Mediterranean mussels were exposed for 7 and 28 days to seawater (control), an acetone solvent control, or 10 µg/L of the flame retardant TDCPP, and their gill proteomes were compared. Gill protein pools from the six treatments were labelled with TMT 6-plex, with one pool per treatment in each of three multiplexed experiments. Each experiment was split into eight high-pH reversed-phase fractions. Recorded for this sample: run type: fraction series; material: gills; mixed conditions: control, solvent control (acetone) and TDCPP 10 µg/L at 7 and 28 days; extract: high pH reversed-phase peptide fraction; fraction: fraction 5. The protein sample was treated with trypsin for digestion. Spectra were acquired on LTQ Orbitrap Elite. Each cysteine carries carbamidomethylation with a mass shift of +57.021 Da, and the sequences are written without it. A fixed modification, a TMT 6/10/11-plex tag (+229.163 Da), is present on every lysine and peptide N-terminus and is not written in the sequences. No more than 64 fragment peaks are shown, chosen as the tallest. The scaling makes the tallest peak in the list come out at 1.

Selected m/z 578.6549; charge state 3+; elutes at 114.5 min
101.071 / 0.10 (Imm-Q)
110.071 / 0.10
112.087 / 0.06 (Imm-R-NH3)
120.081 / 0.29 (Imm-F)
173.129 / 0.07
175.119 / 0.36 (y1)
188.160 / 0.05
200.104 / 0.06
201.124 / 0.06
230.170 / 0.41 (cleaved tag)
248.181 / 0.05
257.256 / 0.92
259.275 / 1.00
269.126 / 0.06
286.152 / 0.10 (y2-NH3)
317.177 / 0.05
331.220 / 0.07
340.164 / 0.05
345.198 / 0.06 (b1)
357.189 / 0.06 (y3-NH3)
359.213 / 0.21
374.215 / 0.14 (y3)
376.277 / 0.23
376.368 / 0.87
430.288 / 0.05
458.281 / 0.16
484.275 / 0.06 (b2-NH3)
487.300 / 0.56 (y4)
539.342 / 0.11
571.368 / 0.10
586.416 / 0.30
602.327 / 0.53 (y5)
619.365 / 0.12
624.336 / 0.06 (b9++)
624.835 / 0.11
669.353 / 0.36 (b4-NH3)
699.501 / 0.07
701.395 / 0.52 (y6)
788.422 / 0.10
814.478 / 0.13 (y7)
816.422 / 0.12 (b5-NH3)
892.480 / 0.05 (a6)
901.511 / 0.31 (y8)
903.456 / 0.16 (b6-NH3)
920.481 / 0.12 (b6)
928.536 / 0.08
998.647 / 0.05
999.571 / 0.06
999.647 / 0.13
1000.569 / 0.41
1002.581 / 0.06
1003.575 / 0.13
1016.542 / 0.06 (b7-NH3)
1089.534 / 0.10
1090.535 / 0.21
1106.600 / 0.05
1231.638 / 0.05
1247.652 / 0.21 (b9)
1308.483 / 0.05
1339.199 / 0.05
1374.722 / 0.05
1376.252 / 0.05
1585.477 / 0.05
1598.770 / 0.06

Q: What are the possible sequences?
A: {"DRQGFSLVDIAQR": "near certain"}

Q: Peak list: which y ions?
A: y1, y3, y4, y5, y6, y7 and y8.